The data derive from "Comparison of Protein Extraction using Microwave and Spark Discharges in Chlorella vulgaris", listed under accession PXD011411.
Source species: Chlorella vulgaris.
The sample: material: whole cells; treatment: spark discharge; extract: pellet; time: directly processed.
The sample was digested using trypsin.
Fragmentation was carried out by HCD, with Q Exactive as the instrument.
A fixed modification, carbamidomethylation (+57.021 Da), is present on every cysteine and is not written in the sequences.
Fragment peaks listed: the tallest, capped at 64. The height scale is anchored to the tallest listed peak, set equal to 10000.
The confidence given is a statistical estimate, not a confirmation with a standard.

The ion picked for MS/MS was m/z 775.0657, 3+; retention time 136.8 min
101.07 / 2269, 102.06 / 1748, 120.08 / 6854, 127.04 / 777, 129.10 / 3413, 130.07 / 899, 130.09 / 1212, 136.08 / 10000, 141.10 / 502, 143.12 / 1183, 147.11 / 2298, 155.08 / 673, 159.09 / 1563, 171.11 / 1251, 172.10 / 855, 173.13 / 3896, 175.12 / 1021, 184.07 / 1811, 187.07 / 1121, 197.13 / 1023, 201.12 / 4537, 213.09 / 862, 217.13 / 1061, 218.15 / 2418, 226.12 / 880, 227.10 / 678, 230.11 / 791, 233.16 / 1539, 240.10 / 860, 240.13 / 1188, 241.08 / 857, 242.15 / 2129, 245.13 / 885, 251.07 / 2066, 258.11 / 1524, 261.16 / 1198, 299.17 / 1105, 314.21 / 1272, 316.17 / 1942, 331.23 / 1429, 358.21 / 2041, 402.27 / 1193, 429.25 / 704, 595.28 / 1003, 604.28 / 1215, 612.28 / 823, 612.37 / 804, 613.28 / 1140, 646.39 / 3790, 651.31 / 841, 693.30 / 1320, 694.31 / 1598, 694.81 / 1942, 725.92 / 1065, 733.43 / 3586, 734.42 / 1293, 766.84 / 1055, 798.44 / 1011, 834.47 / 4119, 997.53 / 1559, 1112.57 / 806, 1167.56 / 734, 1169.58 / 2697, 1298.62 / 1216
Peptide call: SLLQGIEGVQEGDYTSPFALAK
P(correct): 99%
Mods: none; Formula: C104H163N25O35; Precursor error: +0.4 ppm; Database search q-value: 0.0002; Protein: Uncharacterized protein (D9Q98_003175, A0A9D4TS88); Protein positions: 380-401; Residues whose order the peaks leave open: S1-L2, Q4-I6, E7-G8, V9-Q10, P17-F18
Peak annotations: 101.07 (imm Q), 102.06 (imm E), 120.08 (imm F), 129.10 (y_1-18), 130.09 (y_1-17), 136.08 (imm Y), 143.12 (GI-28 internal), 147.11 (y_1), 171.11 (GI internal), 173.13 (a_2), 187.07 (EG internal), 201.12 (b_2), 217.13 (PF-28 internal), 218.15 (y_2), 230.11 (QE-28 internal), 240.10 (QE-18 internal), 242.15 (LQ internal), 245.13 (PF internal), 258.11 (QE internal), 299.17 (LQG internal), 314.21 (b_3), 316.17 (PFA internal), 331.23 (y_3), 358.21 (y_7-18^2+), 402.27 (y_4), 429.25 (PFAL internal), 612.37 (b_6), 646.39 (y_6), 733.43 (y_7), 798.44 (b_8), 834.47 (y_8), 997.53 (y_9), 1112.57 (y_10), 1169.58 (y_11), 1298.62 (y_12)